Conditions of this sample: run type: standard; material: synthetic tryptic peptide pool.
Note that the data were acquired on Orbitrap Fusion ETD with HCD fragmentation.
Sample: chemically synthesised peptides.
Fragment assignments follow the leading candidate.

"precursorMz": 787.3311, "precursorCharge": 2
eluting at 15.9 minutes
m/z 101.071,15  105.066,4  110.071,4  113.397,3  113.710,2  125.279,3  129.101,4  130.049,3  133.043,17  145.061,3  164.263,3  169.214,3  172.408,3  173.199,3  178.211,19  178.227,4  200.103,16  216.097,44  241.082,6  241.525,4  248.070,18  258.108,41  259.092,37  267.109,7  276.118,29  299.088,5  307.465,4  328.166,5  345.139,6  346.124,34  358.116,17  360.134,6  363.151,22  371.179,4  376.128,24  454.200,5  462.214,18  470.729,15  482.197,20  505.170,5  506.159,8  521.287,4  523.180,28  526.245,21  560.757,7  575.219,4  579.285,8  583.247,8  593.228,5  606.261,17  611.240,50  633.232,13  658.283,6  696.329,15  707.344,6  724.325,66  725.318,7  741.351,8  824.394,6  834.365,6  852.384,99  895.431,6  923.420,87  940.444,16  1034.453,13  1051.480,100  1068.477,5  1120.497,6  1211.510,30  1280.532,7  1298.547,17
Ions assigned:
101.071	Imm-Q
110.071	Imm-H
130.049	y1-H2O+
133.043	Imm-C(cam)
145.061	b2+
200.103	int(QA)
216.097	int(SQ)
248.070	int(C(+57.02)S)
258.108	y2-H2O+
259.092	y2-NH3+
267.109	int(HE)
276.118	y2+
328.166	int(QAQ)
345.139	b4+
346.124	y3-NH3+
358.116	int(QC(+57.02)S-H2O)
360.134	int(AQC(+57.02))
363.151	y3+
376.128	int(QC(+57.02)S)
454.200	a5+
462.214	b9++
482.197	b5+
505.170	y4-H2O+
506.159	y4-NH3+
523.180	y4+
526.245	b10++
583.247	a6+
593.228	b6-H2O+
606.261	b11++
611.240	b6+
633.232	y5-H2O+
696.329	a7+
724.325	b7+
725.318	b7+ isotope
824.394	a8+
834.365	b8-H2O+
852.384	b8+
895.431	a9+
923.420	b9+
1034.453	b10-NH3+
1051.480	b10+
1211.510	b11+
1280.532	b12-H2O+
1298.547	b12+
Suggested sequence: SGEAHELQAQC(+57.02)SQE (99%)
Modifications: carbamidomethylation on C11
Error: +0.1 ppm
Order not shown by the fragments: S1-G2, E3-A4, Q13-E14